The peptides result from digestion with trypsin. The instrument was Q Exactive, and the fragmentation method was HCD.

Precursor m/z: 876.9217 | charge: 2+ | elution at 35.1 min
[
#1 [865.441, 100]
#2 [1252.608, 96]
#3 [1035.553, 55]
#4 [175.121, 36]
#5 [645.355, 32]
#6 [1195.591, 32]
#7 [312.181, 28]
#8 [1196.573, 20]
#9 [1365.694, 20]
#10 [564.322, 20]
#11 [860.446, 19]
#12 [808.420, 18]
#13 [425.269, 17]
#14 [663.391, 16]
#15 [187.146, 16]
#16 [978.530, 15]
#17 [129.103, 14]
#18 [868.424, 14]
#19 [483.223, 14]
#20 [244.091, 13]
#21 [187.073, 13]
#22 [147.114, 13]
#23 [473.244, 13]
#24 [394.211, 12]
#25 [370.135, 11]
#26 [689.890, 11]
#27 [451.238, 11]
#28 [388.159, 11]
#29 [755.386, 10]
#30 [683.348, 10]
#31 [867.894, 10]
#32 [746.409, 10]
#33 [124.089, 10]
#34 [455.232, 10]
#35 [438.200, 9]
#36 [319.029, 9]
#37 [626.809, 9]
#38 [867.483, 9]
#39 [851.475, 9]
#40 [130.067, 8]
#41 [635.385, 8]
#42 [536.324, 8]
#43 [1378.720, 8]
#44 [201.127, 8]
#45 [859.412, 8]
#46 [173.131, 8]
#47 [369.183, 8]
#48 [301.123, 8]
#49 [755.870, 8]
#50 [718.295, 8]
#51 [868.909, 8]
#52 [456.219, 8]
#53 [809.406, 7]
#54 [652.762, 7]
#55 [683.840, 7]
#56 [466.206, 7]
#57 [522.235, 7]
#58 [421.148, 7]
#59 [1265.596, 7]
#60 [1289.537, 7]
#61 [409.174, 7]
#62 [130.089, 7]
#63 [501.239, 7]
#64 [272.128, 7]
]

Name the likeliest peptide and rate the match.
#1 GGEGSLGC[+57.0215]GIGYGYLHR (0.99)

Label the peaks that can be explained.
{"175.121": "y1", "312.181": "y2", "425.269": "y3", "645.355": "y5", "808.420": "y6", "865.441": "y7", "978.530": "y8", "1035.553": "y9", "1195.591": "y10", "1252.608": "y11", "626.809": "y11 2+", "1365.694": "y12", "683.348": "y12 2+", "755.386": "y14 2+", "301.123": "b4", "501.239": "b6", "718.295": "b8", "370.135": "b5-H2O", "483.223": "b6-H2O", "473.244": "a6", "173.131": "internal SL-CO", "187.073": "internal GE", "201.127": "internal SL"}

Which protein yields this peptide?
Golgi reassembly-stacking protein 1 (GORASP1, Q9BQQ3), residues 185 to 201 (not unique: other genes encoding it, 1).